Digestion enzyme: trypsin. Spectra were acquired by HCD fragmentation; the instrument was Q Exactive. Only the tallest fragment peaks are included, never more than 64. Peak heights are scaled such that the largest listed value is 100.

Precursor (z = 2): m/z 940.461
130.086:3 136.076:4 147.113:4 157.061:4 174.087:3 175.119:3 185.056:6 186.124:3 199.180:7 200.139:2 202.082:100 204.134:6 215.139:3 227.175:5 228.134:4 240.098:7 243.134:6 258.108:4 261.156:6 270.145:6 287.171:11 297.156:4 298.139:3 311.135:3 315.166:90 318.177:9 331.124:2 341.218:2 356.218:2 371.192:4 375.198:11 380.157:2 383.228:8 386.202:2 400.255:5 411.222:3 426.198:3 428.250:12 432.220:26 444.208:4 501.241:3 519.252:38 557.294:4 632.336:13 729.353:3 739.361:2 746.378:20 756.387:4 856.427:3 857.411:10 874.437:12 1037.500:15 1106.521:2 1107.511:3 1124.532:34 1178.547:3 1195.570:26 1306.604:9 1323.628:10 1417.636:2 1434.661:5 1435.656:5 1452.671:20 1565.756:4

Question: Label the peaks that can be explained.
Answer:
mz,ion
130.086,y1-NH3
136.076,immonium Y
147.113,y1
174.087,a2
185.056,b2-NH3
186.124,y2-H2O
199.180,internal LI-CO
200.139,internal NL-CO
202.082,b2
204.134,y2
215.139,internal IE-CO
227.175,internal LI
228.134,internal NL
240.098,internal EQ-H2O
243.134,internal IE
258.108,internal EQ
261.156,y3
287.171,a3
297.156,b3-H2O
298.139,b3-NH3
315.166,b3
318.177,y4
341.218,internal NLI
356.218,internal LIE
371.192,internal IEQ
375.198,y5
400.255,a4
411.222,b4-NH3
428.250,b4
432.220,y6
501.241,y7-H2O
519.252,y7
557.294,b5
632.336,y8
729.353,y9-NH3
739.361,b7-NH3
746.378,y9
756.387,b7
856.427,y10-H2O
857.411,y10-NH3
874.437,y10
1037.500,y11
1106.521,y12-H2O
1107.511,y12-NH3
1124.532,y12
1178.547,y13-NH3
1195.570,y13
1306.604,y14-NH3
1323.628,y14
1434.661,y15-H2O
1435.656,y15-NH3
1452.671,y15
1565.756,y16

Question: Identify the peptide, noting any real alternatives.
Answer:
  SNLIEQASYQNLSGGGGGK [very strong]

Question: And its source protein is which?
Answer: Exported protein (VSAL_I2192, B6EIK7), residues 61 to 79.

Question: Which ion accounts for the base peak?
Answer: The m/z 202.082 peak is b2, meaning the first 2 residues (SN), charge 1+.

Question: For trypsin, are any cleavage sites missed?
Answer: The peptide contains none.